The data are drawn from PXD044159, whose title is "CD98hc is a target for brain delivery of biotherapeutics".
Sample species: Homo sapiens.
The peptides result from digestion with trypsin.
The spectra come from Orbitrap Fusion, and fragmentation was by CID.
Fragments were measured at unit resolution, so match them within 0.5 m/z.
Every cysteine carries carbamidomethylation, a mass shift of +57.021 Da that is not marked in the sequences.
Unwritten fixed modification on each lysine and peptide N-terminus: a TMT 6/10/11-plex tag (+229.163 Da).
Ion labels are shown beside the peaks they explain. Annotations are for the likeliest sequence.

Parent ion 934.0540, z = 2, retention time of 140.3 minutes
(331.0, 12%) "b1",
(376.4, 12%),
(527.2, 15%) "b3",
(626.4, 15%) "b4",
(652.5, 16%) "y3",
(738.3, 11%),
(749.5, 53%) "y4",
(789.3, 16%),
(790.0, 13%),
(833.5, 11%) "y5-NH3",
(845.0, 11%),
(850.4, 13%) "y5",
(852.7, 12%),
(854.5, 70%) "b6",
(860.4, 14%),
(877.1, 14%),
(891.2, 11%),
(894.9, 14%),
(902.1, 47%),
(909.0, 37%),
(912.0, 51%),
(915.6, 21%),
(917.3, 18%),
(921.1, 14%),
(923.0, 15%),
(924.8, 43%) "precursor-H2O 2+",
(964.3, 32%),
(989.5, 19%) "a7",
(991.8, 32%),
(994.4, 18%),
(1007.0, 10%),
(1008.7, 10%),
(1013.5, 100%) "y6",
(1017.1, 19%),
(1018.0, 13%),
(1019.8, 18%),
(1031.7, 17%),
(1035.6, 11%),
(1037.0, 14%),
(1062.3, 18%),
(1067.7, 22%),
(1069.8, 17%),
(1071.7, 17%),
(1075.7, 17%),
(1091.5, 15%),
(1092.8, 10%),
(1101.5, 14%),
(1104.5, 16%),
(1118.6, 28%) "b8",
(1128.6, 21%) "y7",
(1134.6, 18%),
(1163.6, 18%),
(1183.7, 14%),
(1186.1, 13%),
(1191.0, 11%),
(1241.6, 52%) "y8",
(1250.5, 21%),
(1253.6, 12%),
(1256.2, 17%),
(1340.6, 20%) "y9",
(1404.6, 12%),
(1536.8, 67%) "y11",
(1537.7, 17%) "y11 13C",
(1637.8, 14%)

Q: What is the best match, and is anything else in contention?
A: TPVVIDYTPYLK
Probability correct: 99%

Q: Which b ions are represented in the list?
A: b1, b3, b4, b6 and b8.

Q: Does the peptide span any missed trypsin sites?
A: No site was missed.

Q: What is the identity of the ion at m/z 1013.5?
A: m/z 1013.5 is assigned as y6, that is, the last 6 residues (YTPYLK), charge 1+.

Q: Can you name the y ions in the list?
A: y3, y4, y5, y6, y7, y8, y9 and y11.